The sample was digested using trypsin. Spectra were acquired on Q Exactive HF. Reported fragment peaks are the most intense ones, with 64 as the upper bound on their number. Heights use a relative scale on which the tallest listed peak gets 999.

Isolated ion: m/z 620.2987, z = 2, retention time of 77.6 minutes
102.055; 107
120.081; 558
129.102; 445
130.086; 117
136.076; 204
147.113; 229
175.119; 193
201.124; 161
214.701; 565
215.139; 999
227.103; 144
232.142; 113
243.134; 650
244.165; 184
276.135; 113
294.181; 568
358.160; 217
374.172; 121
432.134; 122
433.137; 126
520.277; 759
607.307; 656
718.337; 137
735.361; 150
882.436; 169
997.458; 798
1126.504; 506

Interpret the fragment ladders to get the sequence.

Precursor: m/z 620.2987; charge: 2+; neutral mass: 1238.583 Da.

Take water plus a proton (19.018) as the start and read the y series from the C-terminus:
y1 147.113: +128.095 = K
y2 294.181: +147.068 = F
y4 520.277: +226.096 = tentatively E + P, order unknown
y5 607.307: +87.030 = S
y6 735.361: +128.054 = Q
y7 882.436: +147.075 = F
y8 997.458: +115.022 = D
y9 1126.504: +129.046 = E
Interval from the last y ion to the full peptide (MH+): 113.09 = L/I

Here is the b series, read from the N-terminus and starting from a proton (1.007):
b2 243.134: +242.127 = tentatively E + L/I, or K + N, order unknown
b3 358.160: +115.026 = D

Combined: LEDFQS[226.096 Da]FK. These steps give only the mass of each gap. L is written for L/I.

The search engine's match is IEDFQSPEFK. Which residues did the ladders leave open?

226.096 = PE (calculated 226.095)
Peptide mass: 1238.582 Da (calculated).

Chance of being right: 99%
Ions assigned:
a2: 215.14
y8: 997.46
y4: 520.28
y5: 607.31
b2: 243.13
y2: 294.18
F immonium: 120.08
y9: 1126.50
y1-H2O: 129.10
y1: 147.11
b3: 358.16
y7: 882.44
y6: 735.36
PE internal: 227.10
y6-NH3: 718.34
PEF internal: 374.17
y1-NH3: 130.09
FQ internal: 276.14
E immonium: 102.06